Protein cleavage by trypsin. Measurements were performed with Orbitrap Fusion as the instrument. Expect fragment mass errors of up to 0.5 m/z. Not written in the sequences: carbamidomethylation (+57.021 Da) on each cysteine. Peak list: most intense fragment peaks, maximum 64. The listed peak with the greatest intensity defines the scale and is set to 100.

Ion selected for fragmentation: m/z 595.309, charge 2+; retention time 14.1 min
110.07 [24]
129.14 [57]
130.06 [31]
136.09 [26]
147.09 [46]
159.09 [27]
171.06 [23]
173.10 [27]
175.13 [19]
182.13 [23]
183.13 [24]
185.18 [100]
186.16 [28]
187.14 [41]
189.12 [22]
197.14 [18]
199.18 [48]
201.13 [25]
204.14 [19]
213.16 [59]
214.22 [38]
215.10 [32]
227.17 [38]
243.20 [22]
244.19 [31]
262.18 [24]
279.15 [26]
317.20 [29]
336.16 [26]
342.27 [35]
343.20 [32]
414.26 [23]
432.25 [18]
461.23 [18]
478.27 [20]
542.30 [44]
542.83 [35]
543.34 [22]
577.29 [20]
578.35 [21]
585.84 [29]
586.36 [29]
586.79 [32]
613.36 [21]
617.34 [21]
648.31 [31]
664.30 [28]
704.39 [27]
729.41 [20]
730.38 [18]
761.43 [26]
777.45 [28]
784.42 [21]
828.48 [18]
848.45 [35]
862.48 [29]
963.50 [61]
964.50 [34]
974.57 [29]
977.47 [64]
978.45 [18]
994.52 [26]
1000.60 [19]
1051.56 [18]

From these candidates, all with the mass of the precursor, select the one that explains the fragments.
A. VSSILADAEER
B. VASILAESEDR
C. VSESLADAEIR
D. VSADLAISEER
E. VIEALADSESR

Candidate E. Ion matches (b and y): 2 for A, 2 for B, 2 for C, 4 for D and 9 for E.

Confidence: high
Peak assignments: 175.13 y1 | 185.18 a2 | 213.16 b2 | 262.18 y2 | 342.27 b3 | 461.23 y4-NH3 | 478.27 y4 | 586.36 parent-H2O^2 | 664.30 y6 | 777.45 y7 | 848.45 y8 | 977.47 y9 | 978.45 y9 M+1